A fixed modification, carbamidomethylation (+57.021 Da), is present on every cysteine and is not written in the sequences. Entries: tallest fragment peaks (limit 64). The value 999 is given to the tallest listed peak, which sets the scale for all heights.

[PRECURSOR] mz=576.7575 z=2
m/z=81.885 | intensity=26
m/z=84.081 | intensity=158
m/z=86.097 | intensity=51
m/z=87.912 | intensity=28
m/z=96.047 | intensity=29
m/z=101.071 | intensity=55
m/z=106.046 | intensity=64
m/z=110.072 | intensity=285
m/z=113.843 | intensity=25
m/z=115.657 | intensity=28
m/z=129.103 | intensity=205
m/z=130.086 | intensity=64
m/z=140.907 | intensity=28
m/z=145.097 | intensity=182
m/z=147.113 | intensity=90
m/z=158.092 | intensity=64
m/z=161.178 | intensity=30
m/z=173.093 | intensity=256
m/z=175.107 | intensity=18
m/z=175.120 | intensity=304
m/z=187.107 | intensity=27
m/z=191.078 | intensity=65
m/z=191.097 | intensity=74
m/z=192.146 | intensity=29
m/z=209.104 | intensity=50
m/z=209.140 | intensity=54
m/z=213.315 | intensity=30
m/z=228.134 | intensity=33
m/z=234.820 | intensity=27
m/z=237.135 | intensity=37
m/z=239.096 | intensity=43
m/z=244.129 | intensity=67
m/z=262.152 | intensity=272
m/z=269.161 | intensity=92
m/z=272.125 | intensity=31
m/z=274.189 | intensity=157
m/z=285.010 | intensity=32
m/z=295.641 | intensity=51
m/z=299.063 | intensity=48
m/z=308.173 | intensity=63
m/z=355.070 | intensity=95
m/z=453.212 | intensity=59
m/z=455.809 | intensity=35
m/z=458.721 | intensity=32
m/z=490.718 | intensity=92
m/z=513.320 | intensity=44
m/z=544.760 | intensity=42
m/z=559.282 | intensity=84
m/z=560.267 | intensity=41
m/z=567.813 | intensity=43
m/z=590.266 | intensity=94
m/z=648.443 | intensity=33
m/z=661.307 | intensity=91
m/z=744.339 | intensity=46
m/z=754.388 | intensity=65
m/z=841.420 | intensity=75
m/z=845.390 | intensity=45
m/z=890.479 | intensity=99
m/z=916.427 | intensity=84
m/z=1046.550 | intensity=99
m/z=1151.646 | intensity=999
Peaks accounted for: [(175.120, "y1"), (453.212, "y3"), (590.266, "y4"), (661.307, "y5"), (490.718, "y8²⁺"), (173.093, "b2"), (244.129, "b3"), (158.092, "y1-NH3"), (744.339, "y6-CH4SO"), (845.390, "y7-CH4SO"), (916.427, "y8-CH4SO"), (458.721, "y8-CH4SO²⁺"), (145.097, "a2"), (544.760, "p-CH4SO²⁺"), (110.072, "Imm-H")]
Best match: TAATM(+15.99)AHYDR
Reliability: secure
Modifications: oxidation on M5; Molecular formula: C47H73N15O17S; Precursor mass error: -2.2 ppm; Intensity explained: 31%; From protein: phospholipase C (plcN2, A0ABY3YY99); Position in protein: 154-163; Measured neutral mass: 1151.500 Da; Order not shown by the fragments: T1-A2, T4-M5, Y8-D9

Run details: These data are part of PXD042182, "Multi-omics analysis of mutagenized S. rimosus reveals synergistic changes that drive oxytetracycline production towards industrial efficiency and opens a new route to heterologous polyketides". The origin of the sample is Streptomyces rimosus subsp. rimosus. The proteins were cleaved with trypsin. The spectra were recorded on Q Exactive HF. The software merged each recognised isotope cluster into one peak at charge 1.